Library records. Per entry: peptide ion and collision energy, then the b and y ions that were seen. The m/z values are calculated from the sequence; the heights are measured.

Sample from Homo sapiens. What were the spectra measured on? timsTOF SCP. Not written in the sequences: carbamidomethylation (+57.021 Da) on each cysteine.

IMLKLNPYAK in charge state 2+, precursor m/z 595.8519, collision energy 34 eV
[245.132:234] (b2);
[358.216:309] (b3);
[381.213:106] (y3);
[478.266:1000] (y4);
[486.311:351] (b4);
[592.309:226] (y5);
[599.395:321] (b5);
[705.393:351] (y6);
[713.438:208] (b6);
[810.491:143] (b7);
[833.488:336] (y7);
[946.572:268] (y8);
[973.554:121] (b8);
[1077.613:358] (y9)

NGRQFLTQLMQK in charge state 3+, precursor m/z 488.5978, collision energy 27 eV
[228.619:969] (b4^2);
[275.171:392] (y2);
[324.181:320] (y5^2);
[406.212:1000] (y3);
[456.231:103] (b4);
[519.296:361] (y4);
[603.300:855] (b5);
[647.354:845] (y5);
[659.340:247] (b11^2);
[716.384:340] (b6);
[748.402:670] (y6)

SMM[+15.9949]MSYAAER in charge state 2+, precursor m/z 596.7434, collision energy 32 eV
[219.080:185] (b2);
[304.162:112] (y2);
[366.115:543] (b3);
[375.199:240] (y3);
[446.236:449] (y4);
[497.156:153] (b4);
[584.188:153] (b5);
[609.299:307] (y5);
[696.331:1000] (y6);
[827.372:206] (y7);
[889.325:153] (b8);
[974.407:122] (y8)

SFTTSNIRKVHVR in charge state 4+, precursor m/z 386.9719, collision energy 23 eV
[235.108:124] (b2);
[274.187:354] (y2);
[411.246:292] (y3);
[454.235:124] (b8^2);
[454.301:287] (y7^2);
[510.315:208] (y4);
[511.323:270] (y8^2);
[554.839:1000] (y9^2);
[605.362:567] (y10^2);
[638.410:320] (y5);
[794.511:169] (y6)

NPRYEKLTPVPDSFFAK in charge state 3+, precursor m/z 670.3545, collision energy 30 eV
[218.150:537] (y2);
[365.218:368] (y3);
[368.204:769] (b3);
[406.203:558] (y7^2);
[451.248:968] (b7^2);
[501.772:758] (b8^2);
[504.263:779] (y9^2);
[531.267:421] (b4);
[550.298:610] (b9^2);
[554.787:453] (y10^2);
[599.319:368] (y5);
[599.833:758] (b10^2);
[660.310:474] (b5);
[675.377:842] (y12^2);
[788.405:442] (b6);
[811.398:368] (y7);
[822.923:853] (b14^2);
[901.489:295] (b7);
[1002.537:263] (b8);
[1007.520:1000] (y9)

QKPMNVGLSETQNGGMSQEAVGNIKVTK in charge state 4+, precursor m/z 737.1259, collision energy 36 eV
[248.160:508] (y2);
[347.229:450] (y3);
[354.214:475] (b3);
[380.240:408] (y7^2);
[475.324:433] (y4);
[478.255:433] (b9^2);
[529.814:333] (y10^2);
[588.408:433] (y5);
[599.297:367] (b5);
[637.359:450] (y12^2);
[657.330:508] (b12^2);
[698.365:567] (b6);
[702.451:358] (y6);
[702.879:483] (y13^2);
[714.351:275] (b13^2);
[731.390:608] (y14^2);
[755.387:350] (b7);
[759.472:450] (y7);
[759.901:1000] (y15^2);
[771.372:75] (b15^2);
[816.922:908] (y16^2);
[858.541:267] (y8);
[868.471:325] (b8);
[880.409:933] (b17^2);
[880.952:650] (y17^2);
[929.578:267] (y9);
[931.475:458] (y18^2);
[1058.620:383] (y10)

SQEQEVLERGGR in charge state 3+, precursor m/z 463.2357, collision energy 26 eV
[216.098:213] (b2);
[223.135:238] (y4^2);
[287.656:169] (y5^2);
[289.162:24] (y3);
[344.198:160] (y6^2);
[345.140:149] (b3);
[393.733:202] (y7^2);
[445.263:107] (y4);
[458.254:524] (y8^2);
[522.283:762] (y9^2);
[574.306:24] (y5);
[578.783:144] (b10^2);
[586.805:1000] (y10^2);
[650.834:109] (y11^2);
[687.390:156] (y6);
[786.458:22] (y7);
[915.501:91] (y8)